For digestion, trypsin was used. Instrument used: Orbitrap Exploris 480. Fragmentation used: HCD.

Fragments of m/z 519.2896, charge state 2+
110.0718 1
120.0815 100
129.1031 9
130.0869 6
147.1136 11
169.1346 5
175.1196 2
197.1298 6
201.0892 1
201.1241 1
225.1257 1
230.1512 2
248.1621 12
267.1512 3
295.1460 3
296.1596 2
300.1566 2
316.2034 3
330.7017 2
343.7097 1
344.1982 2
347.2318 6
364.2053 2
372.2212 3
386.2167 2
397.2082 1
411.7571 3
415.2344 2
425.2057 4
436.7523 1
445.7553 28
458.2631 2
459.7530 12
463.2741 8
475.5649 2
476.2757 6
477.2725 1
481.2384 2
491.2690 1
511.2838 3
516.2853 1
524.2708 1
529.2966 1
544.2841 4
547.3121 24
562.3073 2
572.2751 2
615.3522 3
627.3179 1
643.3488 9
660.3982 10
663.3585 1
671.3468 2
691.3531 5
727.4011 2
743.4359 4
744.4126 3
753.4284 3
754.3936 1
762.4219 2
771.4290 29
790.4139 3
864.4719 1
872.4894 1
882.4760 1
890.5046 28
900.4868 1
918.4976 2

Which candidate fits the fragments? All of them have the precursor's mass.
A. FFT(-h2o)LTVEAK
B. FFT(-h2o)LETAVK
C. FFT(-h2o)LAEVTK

Best fit: C

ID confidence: 0.90
Fragment matches: imm(F) 120.0815 | y1-H2O 129.1031 | y1-NH3 130.0869 | y1 147.1136 | int. T(-h2o)L-CO 169.1346 | int. T(-h2o)L 197.1298 | int. AE 201.0892 | int. VT 201.1241 | y2-H2O 230.1512 | y2 248.1621 | a2 267.1512 | b2 295.1460 | int. AEV 300.1566 | y6²⁺ 330.7017 | int. FT(-h2o)L 344.1982 | y3 347.2318 | y7²⁺ 372.2212 | int. T(-h2o)LAE 397.2082 | int. FT(-h2o)LA 415.2344 | y8-H2O²⁺ 436.7523 | y8²⁺ 445.7553 | y4-H2O 458.2631 | a4 463.2741 | y4 476.2757 | b4 491.2690 | y5-H2O 529.2966 | y5 547.3121 | b5 562.3073 | y6 660.3982 | a6 663.3585 | b6 691.3531 | y7 743.4359 | a7 762.4219 | b7 790.4139 | y8-H2O 872.4894 | y8 890.5046